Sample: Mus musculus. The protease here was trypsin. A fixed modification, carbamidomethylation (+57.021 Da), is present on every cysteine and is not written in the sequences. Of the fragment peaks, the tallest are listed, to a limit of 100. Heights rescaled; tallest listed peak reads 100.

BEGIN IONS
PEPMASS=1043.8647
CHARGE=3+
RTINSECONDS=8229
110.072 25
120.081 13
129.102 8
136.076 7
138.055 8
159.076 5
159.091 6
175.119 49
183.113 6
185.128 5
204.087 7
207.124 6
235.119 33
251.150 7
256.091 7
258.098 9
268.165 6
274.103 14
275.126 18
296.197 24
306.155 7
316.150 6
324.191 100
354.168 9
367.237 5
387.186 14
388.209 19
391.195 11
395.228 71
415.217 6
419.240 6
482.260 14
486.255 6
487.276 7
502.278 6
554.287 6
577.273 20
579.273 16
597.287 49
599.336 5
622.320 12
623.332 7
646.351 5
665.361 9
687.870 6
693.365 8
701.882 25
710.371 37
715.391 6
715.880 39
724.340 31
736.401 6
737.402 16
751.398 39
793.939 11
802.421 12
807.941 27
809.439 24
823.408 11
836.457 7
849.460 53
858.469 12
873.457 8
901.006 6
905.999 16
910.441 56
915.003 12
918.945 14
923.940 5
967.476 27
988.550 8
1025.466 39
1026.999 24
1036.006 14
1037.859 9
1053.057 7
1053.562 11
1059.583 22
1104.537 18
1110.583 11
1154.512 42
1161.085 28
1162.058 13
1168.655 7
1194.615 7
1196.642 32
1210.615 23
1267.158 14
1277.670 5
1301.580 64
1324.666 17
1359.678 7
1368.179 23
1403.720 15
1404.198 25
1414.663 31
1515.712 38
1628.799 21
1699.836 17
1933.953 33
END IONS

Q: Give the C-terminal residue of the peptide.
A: R, arginine.

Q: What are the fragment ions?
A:
  175.119 y1
  391.195 y3
  577.273 y4
  724.340 y5
  823.408 y6
  910.441 y7
  1025.466 y8
  1154.512 y9
  1301.580 y10
  1414.663 y11
  1515.712 y12
  1628.799 y13
  1699.836 y14
  918.945 y15²⁺
  1933.953 y16
  967.476 y16²⁺
  1036.006 y17²⁺
  1104.537 y18²⁺
  1161.085 y19²⁺
  1210.615 y20²⁺
  1267.158 y21²⁺
  1324.666 y22²⁺
  1368.179 y23²⁺
  324.191 b3
  395.228 b4
  482.260 b5
  597.287 b6
  710.371 b7
  809.439 b8
  1059.583 b10
  1196.642 b11
  715.880 b13²⁺
  751.398 b14²⁺
  807.941 b15²⁺
  858.469 b16²⁺
  915.003 b17²⁺
  988.550 b18²⁺
  1053.057 b19²⁺
  1110.583 b20²⁺
  1026.999 y17-H2O²⁺
  1359.678 y23-NH3²⁺
  579.273 b6-H2O
  849.460 b16-H2O²⁺
  905.999 b17-H2O²⁺
  1194.615 b22-H2O²⁺
  183.113 a2
  296.197 a3
  367.237 a4
  1168.655 a11
  1037.859 parent-H2O³⁺
  159.076 internal AS
  185.128 internal IA
  207.124 internal HP-CO
  235.119 internal HP
  251.150 internal LH
  256.091 internal ASD-H2O
  274.103 internal ASD
  275.126 internal HH
  306.155 internal PHA
  316.150 internal SDL
  387.186 internal IASD
  388.209 internal LHH
  415.217 internal SDLV
  419.240 internal PHAL
  487.276 internal VLHH
  110.072 imm. H
  120.081 imm. F
  159.091 imm. W
  1053.562 b19²⁺ isotope

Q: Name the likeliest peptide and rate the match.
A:
#1 [Gln->pyro-Glu]-QVIASDLVLHHPHALTLFEDSVFWTDR (99%)

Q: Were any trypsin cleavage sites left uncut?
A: Zero.